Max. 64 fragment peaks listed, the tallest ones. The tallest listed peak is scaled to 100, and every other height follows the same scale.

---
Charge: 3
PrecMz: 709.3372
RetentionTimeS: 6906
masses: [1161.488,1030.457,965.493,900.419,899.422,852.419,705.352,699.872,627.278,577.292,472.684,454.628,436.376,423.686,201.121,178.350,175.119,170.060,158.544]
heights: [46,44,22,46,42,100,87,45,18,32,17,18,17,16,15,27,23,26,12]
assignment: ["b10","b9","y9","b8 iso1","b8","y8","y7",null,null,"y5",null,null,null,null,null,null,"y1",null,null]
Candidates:
#1 TWH[Carbamidomethyl]GGFVGMMIFGASEVSR, probability 20%
#2 [Carbamidomethyl]-TWHGGFVGMMIFGASEVSR, probability 15%
Positional isomers that this scan does not fully resolve.
Precursor neutral mass: 2124.990 Da

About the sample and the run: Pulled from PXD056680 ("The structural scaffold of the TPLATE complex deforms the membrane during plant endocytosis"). The sample material stems from Arabidopsis thaliana. The study determines the structure and flexibility of the plant TPLATE endocytic complex by integrative structural approaches including crosslinking mass spectrometry. For digestion, trypsin was used.